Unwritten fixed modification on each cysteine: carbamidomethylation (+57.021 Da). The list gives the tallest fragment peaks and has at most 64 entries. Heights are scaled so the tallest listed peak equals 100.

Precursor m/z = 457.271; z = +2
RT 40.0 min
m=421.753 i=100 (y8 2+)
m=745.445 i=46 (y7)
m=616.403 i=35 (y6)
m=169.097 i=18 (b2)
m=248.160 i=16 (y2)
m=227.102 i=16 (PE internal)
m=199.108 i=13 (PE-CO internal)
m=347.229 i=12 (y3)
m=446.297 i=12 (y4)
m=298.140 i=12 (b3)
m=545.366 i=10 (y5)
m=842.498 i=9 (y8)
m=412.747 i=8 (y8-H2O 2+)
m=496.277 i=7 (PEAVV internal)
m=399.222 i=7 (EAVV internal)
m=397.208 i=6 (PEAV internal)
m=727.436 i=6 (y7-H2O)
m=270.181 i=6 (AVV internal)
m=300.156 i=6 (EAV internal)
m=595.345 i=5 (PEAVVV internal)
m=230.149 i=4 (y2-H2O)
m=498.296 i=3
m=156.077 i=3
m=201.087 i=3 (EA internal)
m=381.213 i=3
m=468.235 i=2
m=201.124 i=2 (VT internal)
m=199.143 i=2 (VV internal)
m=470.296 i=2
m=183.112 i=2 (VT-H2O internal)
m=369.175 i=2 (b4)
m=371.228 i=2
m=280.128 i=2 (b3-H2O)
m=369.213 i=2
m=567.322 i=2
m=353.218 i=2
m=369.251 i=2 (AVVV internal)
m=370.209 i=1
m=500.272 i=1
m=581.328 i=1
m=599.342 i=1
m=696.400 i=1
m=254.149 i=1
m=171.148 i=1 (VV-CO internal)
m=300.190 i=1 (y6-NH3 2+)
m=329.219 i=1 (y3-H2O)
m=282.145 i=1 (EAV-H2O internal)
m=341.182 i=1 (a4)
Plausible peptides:
- APEAVVVTK - firm, 99%
Mods: none | Theoretical neutral mass: 912.5280 Da | Matched intensity: 93% | Protein: Thiol peroxidase (tpx, O66780) | Organism: Aquifex aeolicus | Neutral mass: 912.527 Da | Residues the ladder does not order: T8-K9

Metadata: Biological source: Aquifex aeolicus. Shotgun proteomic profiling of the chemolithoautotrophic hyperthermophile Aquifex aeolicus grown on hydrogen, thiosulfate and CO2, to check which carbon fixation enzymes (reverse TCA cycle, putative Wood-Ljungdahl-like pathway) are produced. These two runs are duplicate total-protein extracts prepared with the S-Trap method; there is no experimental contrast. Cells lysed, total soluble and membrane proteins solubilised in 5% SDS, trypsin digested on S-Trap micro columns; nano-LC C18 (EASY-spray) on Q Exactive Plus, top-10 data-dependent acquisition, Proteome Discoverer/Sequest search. Proteins were digested with trypsin. Frag. method: HCD.